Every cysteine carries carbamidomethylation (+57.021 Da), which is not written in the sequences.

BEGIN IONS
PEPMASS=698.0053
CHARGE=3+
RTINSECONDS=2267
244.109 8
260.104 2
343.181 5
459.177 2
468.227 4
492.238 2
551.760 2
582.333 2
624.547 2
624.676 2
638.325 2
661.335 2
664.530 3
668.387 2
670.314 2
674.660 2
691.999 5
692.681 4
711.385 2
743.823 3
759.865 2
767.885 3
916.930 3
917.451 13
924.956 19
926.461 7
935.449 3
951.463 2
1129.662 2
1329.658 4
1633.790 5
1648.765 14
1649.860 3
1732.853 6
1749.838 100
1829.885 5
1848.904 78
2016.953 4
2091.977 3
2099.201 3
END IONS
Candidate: GWVTDGFSSLKDYW(ox)STVK
Confidence: 25%
Interpreted peaks:
1329.658  y11
1749.838  y15
1848.904  y16
924.956  y16 2+
244.109  b2
343.181  b3
2016.953  y17-H2O
691.999  precursor-H2O 3+

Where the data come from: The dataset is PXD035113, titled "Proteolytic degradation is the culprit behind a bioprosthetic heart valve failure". Source organism: Homo sapiens. enzyme=trypsin. Measurements were performed with maXis as the instrument.